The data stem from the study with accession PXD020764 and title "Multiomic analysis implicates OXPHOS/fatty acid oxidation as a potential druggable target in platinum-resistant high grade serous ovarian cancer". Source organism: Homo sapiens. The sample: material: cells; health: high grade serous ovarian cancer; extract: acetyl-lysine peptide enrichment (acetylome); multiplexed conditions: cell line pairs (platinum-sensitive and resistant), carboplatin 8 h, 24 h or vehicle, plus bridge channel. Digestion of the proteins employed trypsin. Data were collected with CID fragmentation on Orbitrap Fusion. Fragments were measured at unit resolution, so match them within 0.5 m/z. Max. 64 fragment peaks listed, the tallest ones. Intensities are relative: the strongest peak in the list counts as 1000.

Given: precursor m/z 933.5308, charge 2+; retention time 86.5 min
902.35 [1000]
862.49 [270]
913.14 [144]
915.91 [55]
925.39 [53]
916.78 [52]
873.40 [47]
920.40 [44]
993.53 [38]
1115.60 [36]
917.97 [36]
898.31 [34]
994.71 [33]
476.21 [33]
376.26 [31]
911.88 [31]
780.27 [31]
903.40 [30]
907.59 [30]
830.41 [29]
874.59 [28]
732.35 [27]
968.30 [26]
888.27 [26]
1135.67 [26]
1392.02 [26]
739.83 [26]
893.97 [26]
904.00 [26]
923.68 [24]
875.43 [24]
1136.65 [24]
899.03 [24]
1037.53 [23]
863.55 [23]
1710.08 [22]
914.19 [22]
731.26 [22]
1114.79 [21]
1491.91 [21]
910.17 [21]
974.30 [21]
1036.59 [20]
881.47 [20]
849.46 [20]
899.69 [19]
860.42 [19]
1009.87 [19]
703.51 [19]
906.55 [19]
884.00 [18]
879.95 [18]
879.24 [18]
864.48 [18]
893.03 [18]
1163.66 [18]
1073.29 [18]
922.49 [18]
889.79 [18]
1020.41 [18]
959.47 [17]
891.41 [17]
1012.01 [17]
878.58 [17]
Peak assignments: b5+ (873.40) | y6+ (993.53) | b2+ (476.21) | y1+ (376.26) | y5+ (830.41) | b5+ 13C (874.59) | b7+ (1135.67) | b6+ (1036.59)
Possible identities:
  [+229.1629]-MDNLK[+42.0106]YVNQLK[+229.1629] (0.90)
Chemical formula: C78[13C]8H142N18[15N]2O23S; Precursor error: -0.9 ppm; Intensity explained: 8%; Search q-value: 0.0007; Source protein: Centromere protein F (CENPF, P49454); Measured neutral mass: 1865.047 Da